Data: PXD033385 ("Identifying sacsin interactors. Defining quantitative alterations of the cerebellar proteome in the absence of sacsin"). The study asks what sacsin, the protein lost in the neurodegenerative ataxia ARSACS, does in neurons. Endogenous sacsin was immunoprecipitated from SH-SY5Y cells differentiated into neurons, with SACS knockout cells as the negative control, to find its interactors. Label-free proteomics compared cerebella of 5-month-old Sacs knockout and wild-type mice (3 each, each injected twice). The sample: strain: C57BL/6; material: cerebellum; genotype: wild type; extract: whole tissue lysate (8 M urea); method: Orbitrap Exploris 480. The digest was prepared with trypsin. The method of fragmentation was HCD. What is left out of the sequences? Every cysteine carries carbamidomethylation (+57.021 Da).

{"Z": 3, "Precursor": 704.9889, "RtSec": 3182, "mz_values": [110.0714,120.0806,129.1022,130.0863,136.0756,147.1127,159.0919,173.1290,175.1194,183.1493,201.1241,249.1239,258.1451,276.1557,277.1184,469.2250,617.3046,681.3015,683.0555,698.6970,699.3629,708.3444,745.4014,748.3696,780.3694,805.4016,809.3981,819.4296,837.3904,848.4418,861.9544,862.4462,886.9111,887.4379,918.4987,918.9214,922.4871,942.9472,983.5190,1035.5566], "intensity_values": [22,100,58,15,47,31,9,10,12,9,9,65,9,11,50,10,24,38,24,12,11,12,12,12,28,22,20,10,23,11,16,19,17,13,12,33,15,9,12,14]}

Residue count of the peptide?
The peptide has 17 residues.

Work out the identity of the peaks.
| m/z | ion |
|---|---|
| 175.1194 | y1 +R |
| 469.2250 | y3 +FM[Oxidation] |
| 681.3015 | y5 +PD |
| 809.3981 | y6 +K |
| 922.4871 | y7 +L |
| 1035.5566 | y8 +L |
| 708.3444 | y11 2+ +CGY |
| 780.3694 | y13 2+ +GS |
| 837.3904 | y14 2+ +N |
| 918.9214 | y15 2+ +Y |
| 277.1184 | b2 +FE |
| 617.3046 | y5-CH4SO |
| 745.4014 | y6-CH4SO |
| 748.3696 | y13-CH4SO 2+ |
| 249.1239 | a2 |
| 120.0806 | imm(F) |
| 136.0756 | imm(Y) |

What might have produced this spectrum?
FEYNGSCGYLLKPDFM[Oxidation]R
Match confidence: 0.99